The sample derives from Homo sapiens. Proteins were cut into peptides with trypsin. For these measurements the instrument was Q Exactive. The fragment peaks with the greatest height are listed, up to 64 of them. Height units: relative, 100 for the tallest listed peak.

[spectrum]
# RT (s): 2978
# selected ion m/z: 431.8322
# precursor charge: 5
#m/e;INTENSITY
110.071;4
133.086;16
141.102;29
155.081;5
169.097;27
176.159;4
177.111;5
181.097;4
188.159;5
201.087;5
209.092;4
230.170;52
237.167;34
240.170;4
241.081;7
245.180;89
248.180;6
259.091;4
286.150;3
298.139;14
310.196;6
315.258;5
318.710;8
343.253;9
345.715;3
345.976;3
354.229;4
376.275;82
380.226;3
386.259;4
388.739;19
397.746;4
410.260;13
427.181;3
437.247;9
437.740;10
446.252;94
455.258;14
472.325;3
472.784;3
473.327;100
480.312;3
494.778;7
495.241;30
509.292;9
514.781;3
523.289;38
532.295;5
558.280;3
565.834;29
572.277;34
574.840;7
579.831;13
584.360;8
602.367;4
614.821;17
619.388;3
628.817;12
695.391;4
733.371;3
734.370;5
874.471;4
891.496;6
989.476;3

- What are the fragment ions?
  - 473.327: y2
- 446.252: b6-H3PO4²⁺
- 376.275: y1
- 230.170: cleaved tag
- 523.289: b8-H3PO4²⁺
- 572.277: b8²⁺
- 237.167: y2²⁺
- 495.241: b6²⁺
- 141.102: int PA-CO
- 169.097: int PA
- 388.739: b5-H3PO4²⁺
- 298.139: int PAE
- 579.831: b9-H3PO4²⁺
- 628.817: b9²⁺
- 343.253: b1
- 584.360: y3-H2O
- 318.710: b3²⁺
- 494.778: b7-H3PO4²⁺
- 241.081: int EE-H2O
- 891.496: b6-H3PO4
- 310.196: b3-NH3²⁺
- 315.258: a1
- 155.081: int PG
- 201.087: int AE
- 259.091: int EE
- 110.071: imm(H)
- 354.229: b4²⁺
- 602.367: y3
- 619.388: b3-NH3
- 480.312: b2
- 989.476: b6
- 345.715: b4-NH3²⁺
- 427.181: int PAEE

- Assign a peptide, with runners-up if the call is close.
  [+229.1629]-IHRAS[+79.9663]DPGLPAEEPK[+229.1629]
Posterior probability: 0.99

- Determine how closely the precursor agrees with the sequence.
  Using the theoretical m/z of 431.8321, one obtains an error of +0.3 ppm.

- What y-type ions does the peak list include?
  y1, y2 and y3.

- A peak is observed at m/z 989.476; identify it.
  The signal at m/z 989.476 is annotated b6: the first 6 residues (IHRASD), charge 1+.